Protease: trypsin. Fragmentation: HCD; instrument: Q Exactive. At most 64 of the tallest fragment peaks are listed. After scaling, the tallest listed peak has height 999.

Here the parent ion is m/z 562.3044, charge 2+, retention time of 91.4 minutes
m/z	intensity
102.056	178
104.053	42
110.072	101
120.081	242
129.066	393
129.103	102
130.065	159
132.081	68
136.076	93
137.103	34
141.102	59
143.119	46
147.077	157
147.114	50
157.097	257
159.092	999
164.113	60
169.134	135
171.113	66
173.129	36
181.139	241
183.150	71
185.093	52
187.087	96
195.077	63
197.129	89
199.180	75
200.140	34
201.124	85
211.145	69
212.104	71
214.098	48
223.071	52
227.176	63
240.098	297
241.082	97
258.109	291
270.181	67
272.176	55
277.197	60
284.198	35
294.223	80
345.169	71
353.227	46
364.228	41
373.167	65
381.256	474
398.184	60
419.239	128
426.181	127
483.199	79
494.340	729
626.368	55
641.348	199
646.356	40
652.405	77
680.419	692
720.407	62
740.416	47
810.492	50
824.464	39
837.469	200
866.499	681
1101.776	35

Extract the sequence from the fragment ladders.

Neutral precursor mass: 1122.594 Da, from m/z 562.3044 at charge 2+.

y series, read from the C-terminus, starting from water plus a proton (19.018):
y1 181.139: +162.121 = R(+6.02)
y2 294.223: +113.084 = L/I
y3 381.256: +87.033 = S
y4 494.340: +113.084 = L/I
y5 680.419: +186.079 = W
y6 866.499: +186.080 = W
The gap from the last y ion to the whole peptide (MH+) is 257.10, which corresponds to possibly A + W, or E + Q

Result: <257.10>WWLSLR(+6.02), incomplete where a mass is shown. Any L could be I.

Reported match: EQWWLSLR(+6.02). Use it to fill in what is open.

257.10 = EQ (calculated 257.101)
Peptide mass: 1122.592 Da (calculated).

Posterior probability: 99%
Fragment assignments:
| m/z | ion |
|---|---|
| 181.139 | y1 |
| 294.223 | y2 |
| 381.256 | y3 |
| 494.340 | y4 |
| 680.419 | y5 |
| 866.499 | y6 |
| 258.109 | b2 |
| 164.113 | y1-NH3 |
| 277.197 | y2-NH3 |
| 364.228 | y3-NH3 |
| 240.098 | b2-H2O |
| 241.082 | b2-NH3 |
| 426.181 | b3-H2O |
| 102.056 | a1 |
| 173.129 | internal LS-CO |
| 201.124 | internal LS |
| 345.169 | internal WW-CO |
| 373.167 | internal WW |
| 159.092 | immonium W |